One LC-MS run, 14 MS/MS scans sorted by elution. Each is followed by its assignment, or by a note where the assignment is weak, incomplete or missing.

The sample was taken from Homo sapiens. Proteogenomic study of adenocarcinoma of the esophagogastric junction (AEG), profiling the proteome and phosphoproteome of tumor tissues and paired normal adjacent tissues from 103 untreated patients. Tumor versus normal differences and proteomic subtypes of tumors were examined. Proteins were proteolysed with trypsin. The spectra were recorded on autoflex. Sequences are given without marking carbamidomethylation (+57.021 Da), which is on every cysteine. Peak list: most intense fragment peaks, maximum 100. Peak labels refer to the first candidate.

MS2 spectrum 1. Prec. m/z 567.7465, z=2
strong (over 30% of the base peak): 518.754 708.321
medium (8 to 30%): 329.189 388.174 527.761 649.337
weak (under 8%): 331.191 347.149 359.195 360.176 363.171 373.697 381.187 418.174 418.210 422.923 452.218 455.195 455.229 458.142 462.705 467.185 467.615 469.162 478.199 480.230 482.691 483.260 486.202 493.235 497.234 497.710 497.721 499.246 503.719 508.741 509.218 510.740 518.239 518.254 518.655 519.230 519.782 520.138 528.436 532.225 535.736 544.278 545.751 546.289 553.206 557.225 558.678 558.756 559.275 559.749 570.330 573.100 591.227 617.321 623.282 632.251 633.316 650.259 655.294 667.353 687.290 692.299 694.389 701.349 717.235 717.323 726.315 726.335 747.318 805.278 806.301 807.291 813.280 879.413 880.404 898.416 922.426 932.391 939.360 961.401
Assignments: y3 +PGR 329.19, y5 +GS(ph) 553.21, y6 +P 650.26, y7 +P 747.32, y8²⁺ +R 452.22, y9²⁺ +C 532.23, b3 +ACR 388.17, b7 806.30, y5-H3PO4 455.23, y6-H2O 632.25, y7-H3PO4 649.34, b7-H3PO4 708.32, a3 360.18, p-H3PO4²⁺ 518.75
Peptide: ACRPPGS(ph)PGR (high, 99%)
Monoisotopic mass: 1133.4801 Da; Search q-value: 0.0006; Organism: Homo sapiens; Order not fixed by the main ion series: G6-S7, P8-R10

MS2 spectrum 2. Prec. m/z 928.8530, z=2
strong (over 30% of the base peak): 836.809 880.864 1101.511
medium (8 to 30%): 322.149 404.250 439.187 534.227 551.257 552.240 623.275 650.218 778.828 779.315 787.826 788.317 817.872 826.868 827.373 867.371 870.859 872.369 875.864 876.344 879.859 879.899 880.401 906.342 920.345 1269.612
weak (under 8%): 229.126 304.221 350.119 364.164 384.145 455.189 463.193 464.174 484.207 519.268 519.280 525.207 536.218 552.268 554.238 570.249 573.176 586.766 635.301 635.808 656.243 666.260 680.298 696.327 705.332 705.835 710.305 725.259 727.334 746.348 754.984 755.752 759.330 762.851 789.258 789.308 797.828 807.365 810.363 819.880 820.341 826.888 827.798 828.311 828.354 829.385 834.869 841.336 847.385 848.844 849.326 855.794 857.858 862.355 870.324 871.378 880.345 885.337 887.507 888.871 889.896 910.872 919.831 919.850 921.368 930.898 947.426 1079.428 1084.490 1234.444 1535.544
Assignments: y4 404.25, y5 +D 519.28, y11 1234.44, y14 +SDV 1535.54, y15²⁺ +H 836.81, y16²⁺ +P 885.34, b3 +SPH 322.15, b6 +SDV 623.28, b7 +G 680.30, b14²⁺ 755.75, b16²⁺ +TV 855.79, y10-H3PO4 1079.43, y15-H3PO4²⁺ 787.83, y15-H2O²⁺ 827.80, y15-NH3²⁺ 828.31, y16-H2O²⁺ 876.34, b9-H2O²⁺ 455.19, p-H3PO4²⁺ 879.86, p-H2O²⁺ 919.85, p-NH3²⁺ 920.35
Peptide: SPHSDVGCSS(ph)DEDGTVK (low, 55%) / SPHSDVGCS(ph)SDEDGTVK (low, 45%)
Too few site-determining ions to place the modification firmly.
Organism: Homo sapiens

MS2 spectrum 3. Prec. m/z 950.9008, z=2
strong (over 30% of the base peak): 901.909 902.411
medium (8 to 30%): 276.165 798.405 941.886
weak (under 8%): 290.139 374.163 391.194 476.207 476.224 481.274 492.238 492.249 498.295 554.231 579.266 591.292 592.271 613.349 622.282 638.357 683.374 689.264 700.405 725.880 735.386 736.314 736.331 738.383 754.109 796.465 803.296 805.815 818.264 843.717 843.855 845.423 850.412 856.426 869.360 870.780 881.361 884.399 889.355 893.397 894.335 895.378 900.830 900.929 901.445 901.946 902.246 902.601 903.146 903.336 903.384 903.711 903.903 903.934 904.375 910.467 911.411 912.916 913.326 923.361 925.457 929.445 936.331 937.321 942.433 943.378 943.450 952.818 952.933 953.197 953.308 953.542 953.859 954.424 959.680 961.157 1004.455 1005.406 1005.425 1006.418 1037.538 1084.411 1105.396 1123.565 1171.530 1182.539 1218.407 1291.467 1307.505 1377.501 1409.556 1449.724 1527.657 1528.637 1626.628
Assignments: y2 +TR 276.17, y3 +D 391.19, y4 +T 492.24, y10 1218.41, b4 498.30, b6 +NA 683.37, b7 +D 798.41, b12 1409.56, y3-NH3 374.16, b4-NH3 481.27, b9-NH3 1005.41, b11-H3PO4 1182.54, b14-H3PO4 1527.66, p-H3PO4²⁺ 901.91, p-H2O²⁺ 941.89, p-H3PO4²⁺ 13C 902.41, b9-NH3 13C 1006.42
Peptide: RVIENADGS(ph)EEETDTR (fairly high, 90%)
Monoisotopic mass: 1899.7847 Da; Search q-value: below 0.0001; Organism: Homo sapiens; Order not fixed by the main ion series: R1-E4, N5-A6, G8-E12, T15-R16

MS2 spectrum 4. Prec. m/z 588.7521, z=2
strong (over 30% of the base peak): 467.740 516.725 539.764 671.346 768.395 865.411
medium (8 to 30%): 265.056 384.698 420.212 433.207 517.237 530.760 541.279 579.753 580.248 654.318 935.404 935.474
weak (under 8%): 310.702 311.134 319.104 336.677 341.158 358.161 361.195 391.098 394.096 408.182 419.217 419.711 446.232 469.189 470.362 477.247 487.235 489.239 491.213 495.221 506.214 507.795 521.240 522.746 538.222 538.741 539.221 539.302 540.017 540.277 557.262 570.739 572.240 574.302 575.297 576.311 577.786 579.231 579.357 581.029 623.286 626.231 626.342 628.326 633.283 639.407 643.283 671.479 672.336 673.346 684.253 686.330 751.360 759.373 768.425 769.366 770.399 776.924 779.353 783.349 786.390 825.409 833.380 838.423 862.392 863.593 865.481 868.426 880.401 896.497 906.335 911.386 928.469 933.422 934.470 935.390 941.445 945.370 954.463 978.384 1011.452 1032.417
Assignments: y4 446.23, y5 +Q 574.30, y6 +P 671.35, y7 +P 768.40, y7²⁺ 384.70, y8 +S(ph) 935.40, y9²⁺ +P 516.73, y5-NH3 557.26, y6-NH3 654.32, y7-NH3 751.36, y8-H3PO4²⁺ 419.22, y9-H3PO4 934.47, y9-H3PO4²⁺ 467.74, b4-H3PO4 311.13, b4-H2O 391.10, b5-H3PO4 408.18, b9-H3PO4 833.38, p-H3PO4²⁺ 539.76, p-H2O²⁺ 579.75, p-NH3²⁺ 580.25, internal PS(ph) 265.06
Peptide: GSPS(ph)PPQAEAR (high, 99%)
Monoisotopic mass: 1175.4972 Da; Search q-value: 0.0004; Organism: Homo sapiens; Order not fixed by the main ion series: G1-S2, A8-R11

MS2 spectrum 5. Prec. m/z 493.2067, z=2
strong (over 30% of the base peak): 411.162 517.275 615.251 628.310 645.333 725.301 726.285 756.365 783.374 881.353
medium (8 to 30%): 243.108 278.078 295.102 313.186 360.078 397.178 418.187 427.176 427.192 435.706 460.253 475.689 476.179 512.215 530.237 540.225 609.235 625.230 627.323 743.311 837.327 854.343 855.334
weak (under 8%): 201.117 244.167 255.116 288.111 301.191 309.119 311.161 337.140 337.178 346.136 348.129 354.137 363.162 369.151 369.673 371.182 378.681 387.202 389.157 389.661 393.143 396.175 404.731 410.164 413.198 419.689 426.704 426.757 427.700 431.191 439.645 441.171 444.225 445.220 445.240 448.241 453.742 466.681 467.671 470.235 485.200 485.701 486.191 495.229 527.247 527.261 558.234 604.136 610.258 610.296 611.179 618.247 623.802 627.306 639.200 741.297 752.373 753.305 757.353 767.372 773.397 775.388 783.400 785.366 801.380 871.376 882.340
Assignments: y2 +PK 244.17, y3 +S(ph) 411.16, y4 +F 558.23, y5 +G 615.25, y6 +Q 743.31, y7 +Q 871.38, b2 +NQ 243.11, y3-H3PO4 313.19, y4-H3PO4 460.25, y4-H2O 540.23, y5-H3PO4 517.28, y6-H3PO4 645.33, y6-H2O 725.30, y6-NH3 726.29, y6-H2O²⁺ 363.16, y7-H3PO4 773.40, y7-NH3 854.34, y7-H3PO4²⁺ 387.20, y7-H2O²⁺ 427.18, b3-NH3 354.14, p-H3PO4²⁺ 444.23
Peptide: NQQGFS(ph)PK (high, 99%)
Monoisotopic mass: 984.4066 Da; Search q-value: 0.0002; Organism: Homo sapiens; Order not fixed by the main ion series: P7-K8

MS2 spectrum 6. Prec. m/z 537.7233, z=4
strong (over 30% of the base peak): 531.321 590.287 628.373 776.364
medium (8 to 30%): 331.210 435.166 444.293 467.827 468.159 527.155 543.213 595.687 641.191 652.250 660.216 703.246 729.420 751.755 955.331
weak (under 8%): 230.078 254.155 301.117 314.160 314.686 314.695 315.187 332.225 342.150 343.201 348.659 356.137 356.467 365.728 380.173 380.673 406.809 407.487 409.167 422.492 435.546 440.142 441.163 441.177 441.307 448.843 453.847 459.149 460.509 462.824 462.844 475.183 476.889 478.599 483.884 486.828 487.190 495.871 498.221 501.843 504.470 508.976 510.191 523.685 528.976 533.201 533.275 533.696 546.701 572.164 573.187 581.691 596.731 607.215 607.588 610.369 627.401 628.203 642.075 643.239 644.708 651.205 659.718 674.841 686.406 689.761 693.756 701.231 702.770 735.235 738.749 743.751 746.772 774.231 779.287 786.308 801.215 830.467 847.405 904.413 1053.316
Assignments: y3 +GVR 331.21, y4 +L 444.29, y5 +S 531.32, y6 +P 628.37, y6²⁺ 314.70, y7 +T 729.42, y8 +T 830.47, b5 641.19, b6 +C 801.22, b8 +HD 1053.32, b8²⁺ 527.16, b9²⁺ +H 595.69, b10²⁺ +Q 659.72, b10³⁺ 440.14, y6-H2O 610.37, b5-H3PO4 543.21, b6-H3PO4 703.25, b8-H3PO4 955.33, b9-H3PO4²⁺ 546.70, b10-NH3²⁺ 651.21, b11-H2O²⁺ 701.23, b12-H2O²⁺ 751.76
Peptide: RS(ph)SDDCHDHQTTPSLGVR (low, 50%) / RSS(ph)DDCHDHQTTPSLGVR (low, 50%)
Too few site-determining ions to place the modification firmly.
Organism: Homo sapiens

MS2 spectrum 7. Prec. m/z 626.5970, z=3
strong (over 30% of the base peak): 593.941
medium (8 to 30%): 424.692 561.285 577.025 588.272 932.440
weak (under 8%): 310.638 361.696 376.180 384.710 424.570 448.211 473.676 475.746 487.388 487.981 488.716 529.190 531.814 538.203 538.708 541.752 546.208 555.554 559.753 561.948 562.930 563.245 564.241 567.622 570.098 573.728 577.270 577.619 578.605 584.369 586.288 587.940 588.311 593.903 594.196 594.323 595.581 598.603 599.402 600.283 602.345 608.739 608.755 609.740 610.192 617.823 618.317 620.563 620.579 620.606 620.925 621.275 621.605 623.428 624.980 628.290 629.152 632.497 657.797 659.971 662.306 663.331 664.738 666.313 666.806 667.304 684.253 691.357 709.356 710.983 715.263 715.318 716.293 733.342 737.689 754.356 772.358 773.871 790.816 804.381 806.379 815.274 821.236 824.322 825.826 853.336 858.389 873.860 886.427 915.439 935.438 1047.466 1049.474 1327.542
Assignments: y4 448.21, y5 +D 563.25, y6 +V 662.31, y7 +A 733.34, y8 +A 804.38, y10 +GA 932.44, y11 +D 1047.47, y13 +S(ph)L 1327.54, y15²⁺ +S(ph)R 825.83, b7²⁺ 473.68, b11²⁺ 608.74, y5-NH3 546.21, y9-NH3 858.39, b5-H3PO4²⁺ 310.64, b7-H3PO4²⁺ 424.69, b9-H3PO4²⁺ 488.72, b9-NH3²⁺ 529.19, b11-H3PO4²⁺ 559.75, b13-H3PO4²⁺ 666.81, p-H3PO4³⁺ 593.94, p-NH3³⁺ 620.93, b13-H3PO4²⁺ 13C 667.30
Peptide: RAS(ph)RS(ph)LDGAAAVDSADR (high, 99%)
Monoisotopic mass: 1876.7830 Da; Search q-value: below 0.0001; Organism: Homo sapiens; Order not fixed by the main ion series: R1-A2, S3-R4, S5-L6, G8-A9, S14-R17

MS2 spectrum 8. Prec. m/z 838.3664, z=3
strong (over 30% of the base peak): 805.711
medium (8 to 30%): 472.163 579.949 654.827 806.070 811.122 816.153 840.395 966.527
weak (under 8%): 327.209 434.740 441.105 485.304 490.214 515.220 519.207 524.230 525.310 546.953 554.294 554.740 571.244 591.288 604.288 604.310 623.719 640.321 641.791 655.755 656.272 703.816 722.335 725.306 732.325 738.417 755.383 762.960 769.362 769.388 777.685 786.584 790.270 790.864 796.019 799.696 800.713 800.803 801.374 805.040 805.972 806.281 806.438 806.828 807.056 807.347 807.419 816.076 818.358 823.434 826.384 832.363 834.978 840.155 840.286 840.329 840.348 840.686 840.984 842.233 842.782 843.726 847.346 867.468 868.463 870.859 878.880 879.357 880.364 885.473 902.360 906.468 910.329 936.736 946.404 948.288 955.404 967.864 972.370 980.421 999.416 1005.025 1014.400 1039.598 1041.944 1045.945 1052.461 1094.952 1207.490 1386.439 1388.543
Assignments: y5 604.31, y7 +CD 879.36, b3 +AVR 327.21, b8 867.47, b9 +V 966.53, b13²⁺ 703.82, b17²⁺ 955.40, y13-H3PO4²⁺ 725.31, y17-NH3²⁺ 972.37, b11-NH3²⁺ 554.29, b13-H3PO4²⁺ 654.83, b17-H2O²⁺ 946.40, p-H3PO4³⁺ 805.71, p-H2O³⁺ 832.36
Peptide: AVRPEVNTVASS(ph)DEVCDGDREK (low, 55%) / AVRPEVNTVAS(ph)SDEVCDGDREK (very low, 35%)
Too few site-determining ions to place the modification firmly.
Organism: Homo sapiens

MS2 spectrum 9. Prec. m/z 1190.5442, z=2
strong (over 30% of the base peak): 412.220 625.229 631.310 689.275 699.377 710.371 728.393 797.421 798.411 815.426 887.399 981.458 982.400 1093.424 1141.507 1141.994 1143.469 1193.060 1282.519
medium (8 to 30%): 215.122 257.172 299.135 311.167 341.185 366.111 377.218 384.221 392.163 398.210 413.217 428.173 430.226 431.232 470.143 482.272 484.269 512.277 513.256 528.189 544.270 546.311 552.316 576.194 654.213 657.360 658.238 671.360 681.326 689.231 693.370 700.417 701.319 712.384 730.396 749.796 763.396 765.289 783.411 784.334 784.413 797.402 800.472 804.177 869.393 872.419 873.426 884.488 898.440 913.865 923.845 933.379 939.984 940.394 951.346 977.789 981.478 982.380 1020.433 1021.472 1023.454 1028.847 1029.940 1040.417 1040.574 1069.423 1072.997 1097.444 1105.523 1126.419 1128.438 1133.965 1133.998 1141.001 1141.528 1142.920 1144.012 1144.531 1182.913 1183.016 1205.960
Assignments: y6 631.31, y9 +PSS(ph) 982.40, y10 +S 1069.42, b5 430.23, b7 +VQ 657.36, b8 +A 728.39, b9 +S 815.43, b4-H2O 341.19, b5-H2O 412.22, b8-H2O 710.37, b9-H2O 797.42, b9-NH3 798.41
Peptide: ALSSAVQASPTSPGGSPSS(ph)PSSGQR (medium, 75%) / ALSSAVQASPTSPGGSPS(ph)SPSSGQR (very low, 10%)
Too few site-determining ions to place the modification firmly.
Organism: Homo sapiens

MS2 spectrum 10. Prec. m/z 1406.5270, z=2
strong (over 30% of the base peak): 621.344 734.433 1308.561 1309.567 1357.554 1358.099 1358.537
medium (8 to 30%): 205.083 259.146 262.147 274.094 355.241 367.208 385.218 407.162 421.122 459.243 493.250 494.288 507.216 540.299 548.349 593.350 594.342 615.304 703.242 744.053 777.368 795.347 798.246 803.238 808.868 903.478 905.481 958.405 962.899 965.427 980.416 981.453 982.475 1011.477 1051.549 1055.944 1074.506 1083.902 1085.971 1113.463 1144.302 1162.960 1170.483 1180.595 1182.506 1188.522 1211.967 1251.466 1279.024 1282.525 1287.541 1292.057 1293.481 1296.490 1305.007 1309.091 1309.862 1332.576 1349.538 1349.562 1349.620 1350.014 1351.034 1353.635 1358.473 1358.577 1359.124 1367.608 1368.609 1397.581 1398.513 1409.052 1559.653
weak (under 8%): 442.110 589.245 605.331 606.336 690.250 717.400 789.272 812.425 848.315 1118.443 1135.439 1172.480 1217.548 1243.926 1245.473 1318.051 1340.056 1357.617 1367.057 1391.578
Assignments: b3 +KQQ 385.22, b5 +HV 621.34, b6 +I 734.43, b9 +STE 1051.55, b10 +E 1180.60, b16²⁺ 962.90, y5-H3PO4 589.25, b3-H2O 367.21, b6-NH3 717.40, b8-NH3 905.48, a5 593.35, p-H3PO4²⁺ 1357.55
Peptide: KQQHVISTEEGDMMET(ph)NST(ph)DDEK (low, 40%) / KQQHVISTEEGDMMETNS(ph)T(ph)DDEK (very low, 35%) / KQQHVISTEEGDMMET(ph)NS(ph)TDDEK (very low, 15%)
Too few site-determining ions to place the modification firmly.
Organism: Homo sapiens

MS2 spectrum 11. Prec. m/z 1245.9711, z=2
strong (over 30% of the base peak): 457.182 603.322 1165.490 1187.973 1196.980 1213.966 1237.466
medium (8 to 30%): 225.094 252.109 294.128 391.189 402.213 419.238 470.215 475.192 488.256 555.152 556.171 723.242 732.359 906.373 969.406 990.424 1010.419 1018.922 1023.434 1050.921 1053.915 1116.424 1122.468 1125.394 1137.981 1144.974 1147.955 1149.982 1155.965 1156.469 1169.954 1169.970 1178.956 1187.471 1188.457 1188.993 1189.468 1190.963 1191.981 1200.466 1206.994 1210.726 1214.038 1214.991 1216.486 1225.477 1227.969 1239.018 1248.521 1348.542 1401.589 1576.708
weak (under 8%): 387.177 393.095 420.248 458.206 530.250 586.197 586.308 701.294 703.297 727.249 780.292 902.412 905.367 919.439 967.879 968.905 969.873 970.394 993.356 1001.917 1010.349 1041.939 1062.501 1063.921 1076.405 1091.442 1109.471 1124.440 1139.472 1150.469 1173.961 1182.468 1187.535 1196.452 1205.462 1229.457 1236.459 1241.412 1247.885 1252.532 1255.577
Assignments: y3 +PFR 419.24, y5 +PS 603.32, y6 +E 732.36, y10 1122.47, y18²⁺ 968.91, b2 +HS 225.09, b4 +S(ph)Y 555.15, b6 +PA 723.24, b9 +GTE 1010.35, b10 +D 1125.39, b18²⁺ 993.36, y3-NH3 402.21, y4-H2O 488.26, y5-NH3 586.31, y12-H2O 1348.54, b4-H3PO4 457.18, p-H3PO4²⁺ 1196.98, p-CH4SO²⁺ 1213.97, p-NH3²⁺ 1237.47, y18²⁺ 13C 969.41
Peptide: HSS(ph)YPAGTEDDEGM(ox)GEEPSPFR (medium, 70%) / HSSY(ph)PAGTEDDEGM(ox)GEEPSPFR (very low, 15%) / HS(ph)SYPAGTEDDEGM(ox)GEEPSPFR (very low, 5%)
Too few site-determining ions to place the modification firmly.
Organism: Homo sapiens

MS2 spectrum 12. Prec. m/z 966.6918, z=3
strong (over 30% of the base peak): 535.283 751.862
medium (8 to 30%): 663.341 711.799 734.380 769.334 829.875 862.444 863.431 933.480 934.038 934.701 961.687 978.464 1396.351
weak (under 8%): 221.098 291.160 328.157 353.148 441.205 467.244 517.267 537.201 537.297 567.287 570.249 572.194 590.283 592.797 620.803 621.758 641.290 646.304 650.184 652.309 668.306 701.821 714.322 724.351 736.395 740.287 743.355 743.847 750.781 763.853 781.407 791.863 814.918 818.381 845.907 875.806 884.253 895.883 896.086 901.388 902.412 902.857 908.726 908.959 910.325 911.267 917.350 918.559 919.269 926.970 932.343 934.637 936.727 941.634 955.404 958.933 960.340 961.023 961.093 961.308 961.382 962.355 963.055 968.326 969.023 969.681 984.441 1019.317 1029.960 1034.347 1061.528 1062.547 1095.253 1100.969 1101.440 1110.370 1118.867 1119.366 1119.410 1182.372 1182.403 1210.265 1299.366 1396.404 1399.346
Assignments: y5 535.28, y6 +Q 663.34, y7 +A 734.38, y8 +Q 862.44, y9 +A 933.48, y9²⁺ 467.24, y10 +Q 1061.53, y15²⁺ 751.86, y18²⁺ +DGE 902.41, b9 1095.25, b10 +D 1210.27, b12 +GE 1396.35, y5-H2O 517.27, y15-NH3²⁺ 743.36, b6-H3PO4 572.19, p-H3PO4³⁺ 934.04, p-NH3³⁺ 961.02, internal PGSEAQ 570.25
Peptide: S(ph)GDSDQT(ph)DEDGEPGSEAQAQAQPFGSK (low, 45%) / SGDS(ph)DQT(ph)DEDGEPGSEAQAQAQPFGSK (very low, 35%) / S(ph)GDS(ph)DQTDEDGEPGSEAQAQAQPFGSK (very low, 5%)
Too few site-determining ions to place the modification firmly.
Organism: Homo sapiens

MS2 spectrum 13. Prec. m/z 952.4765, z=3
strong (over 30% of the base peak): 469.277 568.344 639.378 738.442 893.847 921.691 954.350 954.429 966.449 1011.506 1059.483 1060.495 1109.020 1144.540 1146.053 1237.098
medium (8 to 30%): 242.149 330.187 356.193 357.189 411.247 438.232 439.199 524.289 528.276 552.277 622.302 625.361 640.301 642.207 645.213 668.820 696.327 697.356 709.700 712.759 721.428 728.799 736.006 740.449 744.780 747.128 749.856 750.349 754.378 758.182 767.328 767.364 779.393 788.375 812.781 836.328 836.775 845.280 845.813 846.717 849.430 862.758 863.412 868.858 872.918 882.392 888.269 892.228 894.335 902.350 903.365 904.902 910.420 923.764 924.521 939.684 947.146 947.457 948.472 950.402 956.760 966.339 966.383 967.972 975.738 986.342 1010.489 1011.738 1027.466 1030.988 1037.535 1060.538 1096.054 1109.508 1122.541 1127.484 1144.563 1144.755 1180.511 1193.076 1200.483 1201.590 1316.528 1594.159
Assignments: y7 788.38, y10²⁺ +PIG 528.28, y19²⁺ 966.45, y20²⁺ +E 1030.99, y21²⁺ +G 1059.48, y22²⁺ +V 1109.02, y23²⁺ +A 1144.54, b6 568.34, b7 +A 639.38, b8 +V 738.44, b10 +GE 924.52, y10-H2O 1037.54, y15-H3PO4²⁺ 754.38, y21-H3PO4²⁺ 1010.49, b5-NH3 438.23, b8-NH3 721.43, internal AVNA 356.19
Peptide: VAVNALAVGEPGTASKPAS(ph)PIGGPTQEEK (medium, 80%) / VAVNALAVGEPGTAS(ph)KPASPIGGPTQEEK (very low, 10%)
Too few site-determining ions to place the modification firmly.
Organism: Homo sapiens

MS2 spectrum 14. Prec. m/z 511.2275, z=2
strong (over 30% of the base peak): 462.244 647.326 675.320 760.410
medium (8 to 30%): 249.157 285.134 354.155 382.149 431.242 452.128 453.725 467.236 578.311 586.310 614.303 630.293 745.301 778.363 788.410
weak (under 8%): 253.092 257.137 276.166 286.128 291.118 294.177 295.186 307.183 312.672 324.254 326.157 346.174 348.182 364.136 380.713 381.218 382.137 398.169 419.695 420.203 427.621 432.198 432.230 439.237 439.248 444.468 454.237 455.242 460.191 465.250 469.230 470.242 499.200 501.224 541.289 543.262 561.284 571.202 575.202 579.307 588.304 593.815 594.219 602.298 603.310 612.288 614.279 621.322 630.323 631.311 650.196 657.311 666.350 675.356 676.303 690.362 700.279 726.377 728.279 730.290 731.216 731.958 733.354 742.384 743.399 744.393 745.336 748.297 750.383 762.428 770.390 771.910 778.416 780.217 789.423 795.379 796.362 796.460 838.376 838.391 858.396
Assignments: y2 +FK 294.18, y3 +H 431.24, y4 +F 578.31, y5 +S(ph) 745.30, y6 +L 858.40, b5 728.28, y4-NH3 561.28, y5-H3PO4 647.33, y6-H3PO4 760.41, y6-H3PO4²⁺ 380.71, b3-H3PO4 346.17, b5-H3PO4 630.29, a2 249.16, p-H3PO4²⁺ 462.24, internal FH 285.13
Peptide: YLS(ph)FHFK (high, 98%)
Monoisotopic mass: 1020.4470 Da; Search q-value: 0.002; Organism: Homo sapiens; Order not fixed by the main ion series: F6-K7